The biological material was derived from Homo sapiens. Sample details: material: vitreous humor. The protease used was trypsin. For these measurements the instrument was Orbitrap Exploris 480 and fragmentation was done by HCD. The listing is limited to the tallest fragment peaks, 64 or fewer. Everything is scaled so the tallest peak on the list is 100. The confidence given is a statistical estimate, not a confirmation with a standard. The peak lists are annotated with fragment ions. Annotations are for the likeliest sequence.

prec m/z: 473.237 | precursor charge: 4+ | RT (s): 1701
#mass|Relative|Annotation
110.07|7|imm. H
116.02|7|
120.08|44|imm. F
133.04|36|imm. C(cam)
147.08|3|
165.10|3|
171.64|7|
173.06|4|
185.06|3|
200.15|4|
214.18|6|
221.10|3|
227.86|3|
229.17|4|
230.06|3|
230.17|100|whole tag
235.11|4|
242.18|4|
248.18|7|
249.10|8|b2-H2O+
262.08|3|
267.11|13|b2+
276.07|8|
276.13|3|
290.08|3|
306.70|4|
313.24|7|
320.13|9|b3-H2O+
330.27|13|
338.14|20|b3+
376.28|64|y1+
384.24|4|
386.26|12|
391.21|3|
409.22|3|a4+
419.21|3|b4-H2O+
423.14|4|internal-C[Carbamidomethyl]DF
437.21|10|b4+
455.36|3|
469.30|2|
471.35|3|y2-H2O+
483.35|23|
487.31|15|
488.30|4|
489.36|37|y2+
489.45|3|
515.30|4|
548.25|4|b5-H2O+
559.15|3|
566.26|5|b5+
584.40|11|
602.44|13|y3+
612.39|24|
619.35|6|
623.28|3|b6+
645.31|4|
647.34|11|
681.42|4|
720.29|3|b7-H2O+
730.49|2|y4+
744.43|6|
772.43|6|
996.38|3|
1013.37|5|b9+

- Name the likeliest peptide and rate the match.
  EHAVEGDC[Carbamidomethyl]DFQLLK[TMT6plex] [almost certain, 99%]

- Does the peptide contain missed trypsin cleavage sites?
  It has none.

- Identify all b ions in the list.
  b2, b3, b4, b5, b6 and b9.

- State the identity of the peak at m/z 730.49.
  m/z: 730.49 | Ion: y4+ | Description: the last 4 residues (QLLK), charge 1+

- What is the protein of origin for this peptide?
  Alpha-2-HS-glycoprotein (AHSG, P02765), residues 107 to 120.